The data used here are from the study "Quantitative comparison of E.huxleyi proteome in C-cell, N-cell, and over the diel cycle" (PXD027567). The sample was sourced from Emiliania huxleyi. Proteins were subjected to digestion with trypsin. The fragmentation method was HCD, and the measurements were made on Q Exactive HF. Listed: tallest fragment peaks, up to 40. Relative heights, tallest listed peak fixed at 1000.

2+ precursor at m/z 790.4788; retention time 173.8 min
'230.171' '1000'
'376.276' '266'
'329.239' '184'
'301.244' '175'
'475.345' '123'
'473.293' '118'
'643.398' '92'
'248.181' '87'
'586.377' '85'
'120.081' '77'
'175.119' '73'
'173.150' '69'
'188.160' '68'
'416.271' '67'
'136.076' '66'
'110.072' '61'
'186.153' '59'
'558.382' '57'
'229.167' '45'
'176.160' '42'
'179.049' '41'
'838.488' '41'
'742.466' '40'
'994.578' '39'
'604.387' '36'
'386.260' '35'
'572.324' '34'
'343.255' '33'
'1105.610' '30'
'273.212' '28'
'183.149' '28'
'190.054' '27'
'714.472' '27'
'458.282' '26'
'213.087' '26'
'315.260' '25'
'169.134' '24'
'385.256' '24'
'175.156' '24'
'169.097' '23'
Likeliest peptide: [+229.1629]-VSGLGVSFEVK[+229.1629]
Probability: 99%
Theoretical neutral mass: 1578.9387 Da | Explained intensity: 72% | Bonds covered: 9 of 10 | Source protein: Uncharacterized protein (EMIHUDRAFT_423002, R1G2E0) | Species: Emiliania huxleyi | Order not fixed by the main ion series: S7-F8
Interpreted peaks:
| m/z | ion |
|---|---|
| 120.081 | F immonium |
| 230.171 | cleaved tag |
| 301.244 | a1 |
| 329.239 | b1 |
| 376.276 | y1 |
| 416.271 | b2 |
| 473.293 | b3 |
| 475.345 | y2 |
| 558.382 | a4 |
| 586.377 | b4 |
| 604.387 | y3 |
| 643.398 | b5 |
| 714.472 | a6 |
| 742.466 | b6 |
| 838.488 | y5 |
| 994.578 | y7 |
| 1105.610 | b9 |